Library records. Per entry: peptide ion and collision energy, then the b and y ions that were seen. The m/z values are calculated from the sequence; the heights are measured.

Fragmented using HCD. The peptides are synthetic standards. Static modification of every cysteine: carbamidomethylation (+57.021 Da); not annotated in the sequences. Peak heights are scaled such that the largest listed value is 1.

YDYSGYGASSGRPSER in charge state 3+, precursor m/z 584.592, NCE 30
175.119 0.065 [y_1+]
279.098 0.324 [b_2+]
394.704 0.010 [y_7++]
438.220 0.030 [y_8++]
442.161 0.040 [b_3+]
473.739 0.032 [y_9++]
488.246 0.045 [y_4+]
502.249 0.289 [y_10++]
529.193 0.014 [b_4+]
583.781 0.189 [y_11++]
612.292 0.736 [y_12++]
655.808 1.000 [y_13++]
737.339 0.974 [y_14++]
794.853 0.434 [y_15++]

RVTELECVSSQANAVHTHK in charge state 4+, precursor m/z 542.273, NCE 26
147.113 0.030 [y_1+]
256.177 0.005 [b_2+]
284.172 0.010 [y_2+]
300.179 0.022 [b_5++]
357.224 0.023 [b_3+]
364.701 0.121 [b_6++]
385.219 0.040 [y_3+]
393.867 0.019 [y_11+++]
403.717 0.007 [y_7++]
426.890 0.018 [y_12+++]
439.236 0.044 [y_8++]
444.716 0.069 [b_7++]
480.233 0.127 [y_13+++]
486.267 0.298 [b_4+]
494.250 0.051 [b_8++]
503.265 0.060 [y_9++]
522.278 0.057 [y_4+]
537.766 0.083 [b_9++]
546.781 0.221 [y_10++]
560.942 0.007 [y_15+++]
581.282 0.123 [b_10++]
590.297 1.000 [y_11++]
599.351 0.366 [b_5+]
621.347 0.033 [y_5+]
639.831 0.356 [y_12++]
692.384 0.021 [y_6+]
719.846 0.428 [y_13++]
728.394 0.348 [b_6+]
784.368 0.056 [y_14++]
806.427 0.044 [y_7+]
877.464 0.048 [y_8+]
888.424 0.177 [b_7+]
987.493 0.030 [b_8+]
1005.489 0.006 [y_18++]
1005.522 0.006 [y_9+]
1179.587 0.015 [y_11+]

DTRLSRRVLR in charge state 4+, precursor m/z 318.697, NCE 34
175.119 0.965 [y_1+]
194.139 0.067 [y_3++]
217.082 0.078 [b_2+]
233.829 0.065 [y_5+++]
262.840 0.312 [y_6+++]
272.190 0.263 [y_4++]
288.203 0.696 [y_2+]
295.839 0.102 [b_7+++]
300.535 1.000 [y_7+++]
352.568 0.069 [y_8+++]
373.183 0.188 [b_3+]
386.251 0.205 [y_9+++]
387.271 0.563 [y_3+]
393.756 0.066 [y_6++]
450.299 0.088 [y_7++]
528.349 0.029 [y_8++]

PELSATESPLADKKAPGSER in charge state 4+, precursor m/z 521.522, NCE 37
175.119 0.374 [y_1+]
227.103 0.545 [b_2+]
273.138 0.349 [y_5++]
340.187 0.303 [b_3+]
391.194 0.052 [y_3+]
423.570 0.225 [y_12+++]
427.219 0.160 [b_4+]
436.751 0.270 [y_8++]
448.215 0.167 [y_4+]
494.265 0.112 [y_9++]
498.256 0.209 [b_5+]
529.783 0.383 [y_10++]
545.268 1.000 [y_5+]
586.325 0.290 [y_11++]
599.304 0.168 [b_6+]
616.305 0.695 [y_6+]
634.852 0.670 [y_12++]
678.367 0.310 [y_13++]
728.346 0.090 [b_7+]
734.388 0.108 [b_14++]
744.400 0.449 [y_7+]
793.413 0.060 [y_15++]
828.931 0.066 [y_16++]
872.495 0.209 [y_8+]
987.522 0.132 [y_9+]
1058.559 0.129 [y_10+]

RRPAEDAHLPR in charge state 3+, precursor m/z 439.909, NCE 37
175.119 0.909 [y_1+]
261.661 0.446 [y_4++]
272.172 0.701 [y_2+]
297.180 0.150 [y_5++]
363.188 1.000 [b_6++]
385.256 0.544 [y_3+]
398.707 0.339 [b_7++]
467.236 0.573 [b_8++]
522.315 0.292 [y_4+]
523.778 0.147 [b_9++]
593.352 0.432 [y_5+]
1005.511 0.180 [y_9+]

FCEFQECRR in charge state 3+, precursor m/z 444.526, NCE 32
175.119 0.099 [y_1+]
246.129 0.060 [y_3++]
308.106 0.028 [b_2+]
310.650 0.010 [y_4++]
331.220 0.011 [y_2+]
374.680 0.039 [y_5++]
437.149 0.031 [b_3+]
448.214 0.288 [y_6++]
491.251 0.019 [y_3+]
512.735 0.591 [y_7++]
592.750 1.000 [y_8++]
620.293 0.006 [y_4+]

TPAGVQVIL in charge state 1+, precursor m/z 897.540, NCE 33
132.102 0.016 [y_1+]
199.108 0.220 [b_2+]
245.186 0.104 [y_2+]
270.145 0.247 [b_3+]
327.166 0.827 [b_4+]
426.235 0.814 [b_5+]
472.313 0.047 [y_4+]
554.293 1.000 [b_6+]
653.362 0.817 [b_7+]
766.446 0.207 [b_8+]
796.493 0.075 [y_8+]